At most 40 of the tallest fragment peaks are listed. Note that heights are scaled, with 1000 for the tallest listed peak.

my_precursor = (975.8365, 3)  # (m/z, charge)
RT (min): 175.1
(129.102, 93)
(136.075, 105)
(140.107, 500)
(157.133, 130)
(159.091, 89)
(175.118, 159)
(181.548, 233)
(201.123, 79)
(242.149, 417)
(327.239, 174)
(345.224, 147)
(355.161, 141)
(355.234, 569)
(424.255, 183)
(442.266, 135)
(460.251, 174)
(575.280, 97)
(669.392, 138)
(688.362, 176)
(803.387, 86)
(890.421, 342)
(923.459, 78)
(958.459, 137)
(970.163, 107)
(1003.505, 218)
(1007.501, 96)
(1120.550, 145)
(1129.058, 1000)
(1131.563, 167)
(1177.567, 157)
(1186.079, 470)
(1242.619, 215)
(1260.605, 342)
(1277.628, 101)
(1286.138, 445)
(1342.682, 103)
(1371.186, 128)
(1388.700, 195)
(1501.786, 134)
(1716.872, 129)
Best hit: K(+56.03)GISLNPEQWSQLKEQISDIDDAVR (85%)
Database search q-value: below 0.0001
From protein: Activated RNA polymerase II transcriptional coactivator p15 (SUB1, P53999)
Ions assigned: 157.133 a1 | 159.091 imm(W) | 175.118 y1 | 201.123 int IS | 242.149 b2 | 327.239 a3 | 345.224 y3 | 355.161 int PEQ | 355.234 b3 | 424.255 b4-H2O | 442.266 b4 | 460.251 y4 | 575.280 y5 | 669.392 b6 | 688.362 y6 | 803.387 y7 | 890.421 y8 | 970.163 precursor-NH3+++ | 1003.505 y9 | 1007.501 y17-NH3++ | 1120.550 y19-NH3++ | 1129.058 y19++ | 1131.563 y10 | 1177.567 y20-NH3++ | 1186.079 y20++ | 1242.619 y21++ | 1260.605 y11 | 1277.628 y22-NH3++ | 1286.138 y22++ | 1342.682 y23++ | 1371.186 y24++ | 1388.700 y12 | 1501.786 y13 | 1716.872 y15

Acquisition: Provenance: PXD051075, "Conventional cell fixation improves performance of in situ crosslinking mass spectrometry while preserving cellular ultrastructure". Species in the dataset: Escherichia coli and Homo sapiens. Sample details: strain: A549; material: cells; treatment: 4% formaldehyde fixation; dose: 1 mM labeling reagent; time: 30 min labeling; medium: Ham's F-12K with 10% FBS. Enzymatic digestion was performed using trypsin. Instrument: Orbitrap Eclipse, HCD.